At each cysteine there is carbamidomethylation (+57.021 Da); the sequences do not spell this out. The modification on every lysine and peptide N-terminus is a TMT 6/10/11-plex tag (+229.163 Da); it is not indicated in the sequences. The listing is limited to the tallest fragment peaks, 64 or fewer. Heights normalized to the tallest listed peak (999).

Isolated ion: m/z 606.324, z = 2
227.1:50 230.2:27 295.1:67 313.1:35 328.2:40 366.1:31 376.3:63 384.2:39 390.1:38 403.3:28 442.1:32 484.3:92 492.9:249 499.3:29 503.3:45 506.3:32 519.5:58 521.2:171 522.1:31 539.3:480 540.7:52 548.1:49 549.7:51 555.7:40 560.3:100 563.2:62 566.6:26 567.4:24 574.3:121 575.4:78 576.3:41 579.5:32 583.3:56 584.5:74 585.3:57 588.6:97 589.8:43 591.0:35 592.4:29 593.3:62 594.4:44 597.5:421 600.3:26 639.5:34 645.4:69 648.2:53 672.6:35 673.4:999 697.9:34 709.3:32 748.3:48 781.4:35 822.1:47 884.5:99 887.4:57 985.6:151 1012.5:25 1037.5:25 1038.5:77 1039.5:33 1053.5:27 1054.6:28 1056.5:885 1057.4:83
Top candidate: CLGIPNTAH
Probability: 99%
Chemical formula: C49[13C]4H87N14[15N]O15S | Monoisotopic mass: 1210.6331 Da | Explained intensity: 61% | Taxon: Homo sapiens | Measured neutral mass: 1210.633 Da | Peptide ends: one end was not made by the enzyme
Peak annotations:
227.1 y2
328.2 y3
539.3 y5
709.3 y7
503.3 b2
560.3 b3
673.4 b4
884.5 b6
985.6 b7
1056.5 b8
521.2 y5-H2O
1038.5 b8-H2O
645.4 a4
597.5 prec-H2O++
522.1 y5-H2O isotope
1057.4 b8 isotope

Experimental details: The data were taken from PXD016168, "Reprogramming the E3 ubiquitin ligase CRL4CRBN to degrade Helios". The sample was sourced from Homo sapiens. The proteins had been digested by trypsin. Instrument: Orbitrap Fusion Lumos; fragmentation: CID. Fragment tolerance: 0.5 m/z.